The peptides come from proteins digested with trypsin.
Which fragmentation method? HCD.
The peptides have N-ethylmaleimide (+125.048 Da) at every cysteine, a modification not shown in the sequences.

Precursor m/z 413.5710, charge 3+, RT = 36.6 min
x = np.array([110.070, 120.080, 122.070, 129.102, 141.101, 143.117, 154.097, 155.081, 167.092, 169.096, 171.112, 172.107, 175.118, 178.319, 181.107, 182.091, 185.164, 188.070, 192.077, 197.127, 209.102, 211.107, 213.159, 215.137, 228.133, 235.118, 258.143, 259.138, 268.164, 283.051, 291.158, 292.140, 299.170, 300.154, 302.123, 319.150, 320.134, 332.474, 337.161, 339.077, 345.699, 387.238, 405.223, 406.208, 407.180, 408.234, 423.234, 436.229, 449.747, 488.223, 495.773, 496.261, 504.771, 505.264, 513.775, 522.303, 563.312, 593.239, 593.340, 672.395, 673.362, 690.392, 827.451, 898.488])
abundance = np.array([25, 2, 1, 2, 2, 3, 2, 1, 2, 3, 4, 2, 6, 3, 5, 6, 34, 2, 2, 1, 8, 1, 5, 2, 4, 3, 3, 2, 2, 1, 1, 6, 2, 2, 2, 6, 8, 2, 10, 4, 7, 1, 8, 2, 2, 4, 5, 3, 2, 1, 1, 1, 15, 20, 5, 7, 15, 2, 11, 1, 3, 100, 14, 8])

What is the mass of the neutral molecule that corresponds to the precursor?
1237.691 Da [(m/z − 1.00728) × 3].

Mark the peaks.
175.118 is y1, 423.234 is y3, 522.303 is y4, 593.340 is y5, 690.392 is y6, 345.699 is y6^2, 827.451 is y7, 898.488 is y8, 449.747 is y8^2, 513.775 is y9^2, 563.312 is y10^2, 213.159 is b2, 259.138 is y2-NH3, 405.223 is y3-H2O, 406.208 is y3-NH3, 673.362 is y6-NH3, 504.771 is y9-H2O^2, 505.264 is y9-NH3^2, 185.164 is a2, 141.101 is int(PA-CO), 143.117 is int(AV-CO), 169.096 is int(PA), 171.112 is int(AV), 181.107 is int(AH-CO), 209.102 is int(AH), 228.133 is int(VQ), 235.118 is int(HP), 268.164 is int(PAV), 299.170 is int(VQA), 337.161 is int(QAH), 436.229 is int(VQAH), 110.070 is immonium H, 120.080 is immonium F

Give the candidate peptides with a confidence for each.
LVQAHPAVFTR
Posterior probability: 99%

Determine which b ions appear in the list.
b2.

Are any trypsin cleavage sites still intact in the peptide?
Missed cleavages: none.

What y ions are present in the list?
y1, y3, y4, y5, y6, y7, y8, y9 and y10.

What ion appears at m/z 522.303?
mz=522.303; ion=y4; description=the last 4 residues (VFTR), charge 1+